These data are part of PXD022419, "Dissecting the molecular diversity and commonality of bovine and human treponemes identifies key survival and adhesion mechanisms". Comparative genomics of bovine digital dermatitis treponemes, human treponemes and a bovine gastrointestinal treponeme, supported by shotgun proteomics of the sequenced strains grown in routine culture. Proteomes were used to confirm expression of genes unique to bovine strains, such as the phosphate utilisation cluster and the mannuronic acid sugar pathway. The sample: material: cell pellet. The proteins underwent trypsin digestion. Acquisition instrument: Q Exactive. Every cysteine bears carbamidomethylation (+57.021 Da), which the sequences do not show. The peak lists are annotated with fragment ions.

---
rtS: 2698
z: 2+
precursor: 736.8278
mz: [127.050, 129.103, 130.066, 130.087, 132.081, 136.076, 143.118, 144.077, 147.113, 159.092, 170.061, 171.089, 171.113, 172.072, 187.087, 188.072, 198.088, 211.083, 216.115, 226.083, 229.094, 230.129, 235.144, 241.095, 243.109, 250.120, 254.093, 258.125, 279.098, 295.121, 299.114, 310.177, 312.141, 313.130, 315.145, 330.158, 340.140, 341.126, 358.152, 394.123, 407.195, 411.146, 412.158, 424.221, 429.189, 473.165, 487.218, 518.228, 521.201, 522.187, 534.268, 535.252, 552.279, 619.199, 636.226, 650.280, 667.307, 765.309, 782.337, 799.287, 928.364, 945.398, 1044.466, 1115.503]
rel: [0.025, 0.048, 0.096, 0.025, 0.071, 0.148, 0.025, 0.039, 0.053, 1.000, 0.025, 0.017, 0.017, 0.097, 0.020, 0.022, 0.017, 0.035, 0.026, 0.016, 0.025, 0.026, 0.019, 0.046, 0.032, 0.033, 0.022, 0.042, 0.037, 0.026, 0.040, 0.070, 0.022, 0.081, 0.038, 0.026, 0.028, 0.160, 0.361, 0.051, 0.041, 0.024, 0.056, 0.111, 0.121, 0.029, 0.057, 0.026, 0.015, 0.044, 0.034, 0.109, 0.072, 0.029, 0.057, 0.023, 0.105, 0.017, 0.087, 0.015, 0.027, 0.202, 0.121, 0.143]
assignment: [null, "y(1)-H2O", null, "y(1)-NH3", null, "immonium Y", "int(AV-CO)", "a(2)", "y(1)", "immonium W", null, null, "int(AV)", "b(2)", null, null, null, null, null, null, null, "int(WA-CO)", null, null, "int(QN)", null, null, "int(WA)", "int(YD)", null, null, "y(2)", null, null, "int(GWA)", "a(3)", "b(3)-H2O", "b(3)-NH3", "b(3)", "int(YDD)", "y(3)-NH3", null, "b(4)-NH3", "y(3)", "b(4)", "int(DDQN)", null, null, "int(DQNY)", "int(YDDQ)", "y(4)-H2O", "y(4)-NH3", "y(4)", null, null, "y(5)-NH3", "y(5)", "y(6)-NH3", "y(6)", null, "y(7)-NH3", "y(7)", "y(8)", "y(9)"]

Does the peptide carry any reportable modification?
No, nothing to report.

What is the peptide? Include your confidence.
NGWAVYDDQNYK
How sure: almost certain

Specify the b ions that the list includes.
b2, b3 and b4.